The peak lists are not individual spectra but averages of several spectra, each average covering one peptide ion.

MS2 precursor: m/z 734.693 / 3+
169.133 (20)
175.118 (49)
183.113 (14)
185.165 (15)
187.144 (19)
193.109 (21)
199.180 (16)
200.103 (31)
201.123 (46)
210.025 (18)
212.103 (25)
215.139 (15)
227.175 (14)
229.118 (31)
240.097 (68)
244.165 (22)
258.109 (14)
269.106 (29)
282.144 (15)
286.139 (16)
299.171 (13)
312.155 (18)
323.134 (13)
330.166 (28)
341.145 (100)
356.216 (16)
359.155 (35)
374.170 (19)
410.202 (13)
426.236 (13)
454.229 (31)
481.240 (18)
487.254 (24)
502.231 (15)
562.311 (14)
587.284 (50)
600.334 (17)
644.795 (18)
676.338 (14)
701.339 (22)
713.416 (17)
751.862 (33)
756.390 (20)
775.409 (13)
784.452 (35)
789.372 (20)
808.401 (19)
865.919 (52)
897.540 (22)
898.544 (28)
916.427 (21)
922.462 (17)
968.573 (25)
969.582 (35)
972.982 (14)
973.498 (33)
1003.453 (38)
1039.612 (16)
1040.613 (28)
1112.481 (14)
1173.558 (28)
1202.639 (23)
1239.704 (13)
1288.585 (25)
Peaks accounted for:
b3-H2O	341.145
b2-H2O	240.097
y15++	865.919
y1	175.118
internal LS	201.123
y8	1003.453
b3	359.155
y13++	751.862
internal ID	229.118
b4-H2O	454.229
internal TID	330.166
y10	1173.558
y11	1288.585
y12++	701.339
y7	916.427
y6	756.390
y14++	808.401
internal TI-CO	187.144
internal TID-H2O	312.155
y11++	644.795
y16++	922.462
internal LDG	286.139
y8++	502.231
internal TI	215.139
b2	258.109
y4	562.311
internal LS-H2O	183.113
y17++	972.982
Plausible peptides:
- [Acetyl]-SQTIDLTLDGLSC[Carbamidomethyl]GHC[Carbamidomethyl]VKR (99%)
Formula: C90H152N28O32S2
Calculated mass: 2201.0569 Da
Explained intensity: 52%

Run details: Sample source (organism): Escherichia coli. The method of fragmentation was HCD.